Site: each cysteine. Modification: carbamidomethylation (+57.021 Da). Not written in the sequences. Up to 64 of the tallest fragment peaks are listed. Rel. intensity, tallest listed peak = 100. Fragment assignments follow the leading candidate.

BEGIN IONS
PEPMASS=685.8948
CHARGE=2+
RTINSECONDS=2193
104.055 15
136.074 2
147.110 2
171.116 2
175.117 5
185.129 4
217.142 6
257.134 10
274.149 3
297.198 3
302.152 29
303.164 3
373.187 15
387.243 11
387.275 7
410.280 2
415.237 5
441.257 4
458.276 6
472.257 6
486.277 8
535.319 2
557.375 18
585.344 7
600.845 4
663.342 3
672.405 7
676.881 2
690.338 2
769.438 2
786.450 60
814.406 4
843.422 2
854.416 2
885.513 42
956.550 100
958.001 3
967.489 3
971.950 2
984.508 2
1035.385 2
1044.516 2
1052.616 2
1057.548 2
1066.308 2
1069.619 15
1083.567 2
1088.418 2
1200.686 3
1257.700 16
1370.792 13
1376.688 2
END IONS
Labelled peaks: [(175.117, "y1"), (387.275, "y3"), (557.375, "y5"), (672.405, "y6"), (786.450, "y7"), (885.513, "y8"), (956.550, "y9"), (1069.619, "y10"), (535.319, "y10^2"), (1200.686, "y11"), (600.845, "y11^2"), (1257.700, "y12"), (171.116, "b2"), (302.152, "b3"), (415.237, "b4"), (486.277, "b5"), (585.344, "b6"), (814.406, "b8"), (984.508, "b10"), (1083.567, "b11"), (1052.616, "y10-NH3"), (854.416, "b9-NH3"), (967.489, "b10-NH3"), (387.243, "a4"), (458.276, "a5"), (676.881, "p-H2O^2"), (185.129, "internal IA"), (373.187, "internal GMIA"), (104.055, "immonium M")]
Best hit: IGMIAVNDGIVLR (0.99)
Formula: C60H107N17O17S | Precursor mass error: -0.1 ppm | Intensity explained: 83% | Bonds covered: 11 of 12 | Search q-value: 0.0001 | Protein match: Farnesyl pyrophosphate synthase (CEY00_Acc14889, A0A2R6QT53) | Residues: 114-126 | Organism: Actinidia chinensis | Order not shown by the fragments: G9-I10

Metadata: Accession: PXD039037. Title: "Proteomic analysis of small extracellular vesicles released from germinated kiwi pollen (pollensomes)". The origin of the sample is Actinidia chinensis. EVs pelleted by ultracentrifugation (100000 g) from germination medium, lysed in RIPA, S-trap trypsin digestion, RP-HPLC (C18 microflow) on TripleTOF 6600+, data-dependent acquisition (Top 30). The sample: material: extracellular vesicles from pollen; treatment: germinated pollen; medium: germination medium (10% sucrose, boric acid, calcium nitrate). Peptides were produced with trypsin as the protease. The mass spectrometer used for acquisition was TripleTOF 6600.